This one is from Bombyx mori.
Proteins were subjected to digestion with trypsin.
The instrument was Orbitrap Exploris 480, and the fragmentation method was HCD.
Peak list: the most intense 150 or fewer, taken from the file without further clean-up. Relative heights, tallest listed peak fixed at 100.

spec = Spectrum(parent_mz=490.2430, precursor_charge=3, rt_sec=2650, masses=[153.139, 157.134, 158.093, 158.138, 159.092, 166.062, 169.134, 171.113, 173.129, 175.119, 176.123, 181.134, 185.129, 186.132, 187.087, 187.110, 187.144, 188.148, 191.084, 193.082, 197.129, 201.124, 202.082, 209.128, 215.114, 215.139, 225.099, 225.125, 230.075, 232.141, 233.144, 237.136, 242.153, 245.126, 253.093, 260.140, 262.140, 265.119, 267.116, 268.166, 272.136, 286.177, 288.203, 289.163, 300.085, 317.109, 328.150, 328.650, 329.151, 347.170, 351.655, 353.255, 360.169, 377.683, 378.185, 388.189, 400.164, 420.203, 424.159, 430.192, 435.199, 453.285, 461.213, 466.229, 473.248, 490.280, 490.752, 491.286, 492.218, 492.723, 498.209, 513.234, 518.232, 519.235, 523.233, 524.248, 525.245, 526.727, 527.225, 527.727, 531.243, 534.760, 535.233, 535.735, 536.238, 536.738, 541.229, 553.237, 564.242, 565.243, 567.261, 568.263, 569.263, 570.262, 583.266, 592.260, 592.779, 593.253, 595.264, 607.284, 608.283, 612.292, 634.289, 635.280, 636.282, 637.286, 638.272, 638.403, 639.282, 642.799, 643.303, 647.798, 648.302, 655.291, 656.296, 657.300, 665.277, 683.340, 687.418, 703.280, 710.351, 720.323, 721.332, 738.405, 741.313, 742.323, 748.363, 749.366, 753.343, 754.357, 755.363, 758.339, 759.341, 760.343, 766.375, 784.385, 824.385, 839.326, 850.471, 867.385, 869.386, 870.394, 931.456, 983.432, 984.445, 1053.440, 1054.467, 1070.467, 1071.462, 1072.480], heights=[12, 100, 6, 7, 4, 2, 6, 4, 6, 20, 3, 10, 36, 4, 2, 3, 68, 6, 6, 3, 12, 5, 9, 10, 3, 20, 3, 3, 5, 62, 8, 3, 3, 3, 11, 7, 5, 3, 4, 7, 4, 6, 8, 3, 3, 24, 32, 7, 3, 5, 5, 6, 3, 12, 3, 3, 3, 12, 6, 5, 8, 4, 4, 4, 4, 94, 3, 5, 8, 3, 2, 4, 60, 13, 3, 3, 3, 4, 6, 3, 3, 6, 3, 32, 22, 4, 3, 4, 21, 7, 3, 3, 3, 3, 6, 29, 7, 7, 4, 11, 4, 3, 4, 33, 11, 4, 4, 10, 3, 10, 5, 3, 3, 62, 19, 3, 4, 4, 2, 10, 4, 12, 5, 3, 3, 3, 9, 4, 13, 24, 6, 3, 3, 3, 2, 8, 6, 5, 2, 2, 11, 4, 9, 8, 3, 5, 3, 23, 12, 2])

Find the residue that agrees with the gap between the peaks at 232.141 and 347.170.
A gap of 115.029 fits aspartate (D), residue mass 115.027.

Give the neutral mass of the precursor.
It is 1467.707 Da, since (m/z − 1.00728) × 3 gives that value.

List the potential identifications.
ALTLSNDVHGNDGR - very strong

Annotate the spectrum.
157.134 a2+, 158.093 y1-NH3+, 158.138 a2+ 13C, 173.129 int. LS-CO, 175.119 y1+, 176.123 y1+ 13C, 185.129 b2+, 186.132 b2+ 13C, 187.144 int. LT-CO, 188.148 int. LT-CO 13C, 197.129 int. LT-H2O, 201.124 int. LS, 202.082 int. SN, 215.114 y2-NH3+, 215.139 int. LT, 230.075 int. ND, 232.141 y2+, 233.144 y2+ 13C, 237.136 int. VH, 268.166 b3-H2O+, 286.177 b3+, 317.109 int. SND, 328.150 y6++, 328.650 y6++ 13C, 329.151 y6++ 13C2, 347.170 y3+, 377.683 y7++, 378.185 y7++ 13C, 424.159 int. HGND, 430.192 int. LSND, 435.199 y8++, 461.213 y4+, 492.218 y9++, 492.723 y9++ 13C, 518.232 y5+, 519.235 y5+ 13C, 526.727 y10-H2O++, 527.225 y10-NH3++, 527.727 y10-NH3++ 13C, 535.735 y10++, 536.238 y10++ 13C, 536.738 y10++ 13C2, 583.266 y11-H2O++, 634.289 y12-NH3++, 638.272 y6-NH3+, 642.799 y12++, 643.303 y12++ 13C, 655.291 y6+, 656.296 y6+ 13C, 657.300 y6+ 13C2, 754.357 y7+, 755.363 y7+ 13C, 869.386 y8+, 870.394 y8+ 13C, 983.432 y9+, 1053.440 y10-NH3+, 1070.467 y10+, 1071.462 y10+ 13C